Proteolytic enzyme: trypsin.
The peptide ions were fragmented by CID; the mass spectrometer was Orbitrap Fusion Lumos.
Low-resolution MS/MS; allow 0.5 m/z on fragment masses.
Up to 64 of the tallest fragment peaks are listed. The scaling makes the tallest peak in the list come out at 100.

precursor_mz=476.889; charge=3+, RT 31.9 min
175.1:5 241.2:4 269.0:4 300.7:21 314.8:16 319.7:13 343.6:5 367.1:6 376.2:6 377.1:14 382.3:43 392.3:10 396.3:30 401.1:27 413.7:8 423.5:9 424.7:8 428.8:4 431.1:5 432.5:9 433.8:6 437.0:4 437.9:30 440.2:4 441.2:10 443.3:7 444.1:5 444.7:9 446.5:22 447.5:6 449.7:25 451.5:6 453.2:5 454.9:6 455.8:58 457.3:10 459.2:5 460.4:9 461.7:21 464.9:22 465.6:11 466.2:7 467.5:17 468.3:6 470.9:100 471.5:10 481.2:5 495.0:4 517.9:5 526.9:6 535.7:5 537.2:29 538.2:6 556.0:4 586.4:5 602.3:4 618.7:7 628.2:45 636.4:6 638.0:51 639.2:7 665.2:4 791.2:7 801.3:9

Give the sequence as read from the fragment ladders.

A neutral mass of 1427.645 Da follows from the precursor at m/z 476.889 with charge 3+.

y series (read from the C-terminus; start 19.018, water plus a proton):
y1 175.1: +156.1 = R
y3 377.1: +202.0 = a gap that could be A + M, or D + S, or T + T
y4 537.2: +160.1 = C(+57.02)
y5 638.0: +100.8 = T
y6 801.3: +163.3 = Y
Last y ion to whole peptide (MH+): 627.4 = a stretch that the mass alone does not identify

For the b series, read from the N-terminus and start from a proton (1.007):
b1 367.1: +366.1 = H with the terminal +229.16
b? 481.2: +114.1 = possibly N, or G + G
b? 791.2: +310.0 = a gap that could be F + Y, or M(+15.99) + Y

From b 481.2, y 801.3 and the neutral mass: 147.2 = F

That gives (tmt)-H[114.1]FYTC(cam)[202.0]R; these steps do not settle the rest.

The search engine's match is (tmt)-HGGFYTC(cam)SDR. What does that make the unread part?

- GG: calculated 114.043, observed 114.1
- SD: calculated 202.059, observed 202.0
Calculated mass 1427.645 Da; observed 1427.645 Da.

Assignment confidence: 99%
Ions assigned: 175.1 (y1) | 377.1 (y3) | 537.2 (y4) | 638.0 (y5) | 319.7 (y5++) | 801.3 (y6) | 401.1 (y6++) | 367.1 (b1) | 481.2 (b3) | 314.8 (b4++) | 791.2 (b5) | 396.3 (b5++) | 446.5 (b6++) | 526.9 (b7++) | 392.3 (y6-H2O++) | 465.6 (y7-H2O++) | 437.9 (b6-H2O++) | 453.2 (a3) | 628.2 (b4 or b9++) | 470.9 (prec-H2O+++) | 538.2 (y4 M+1)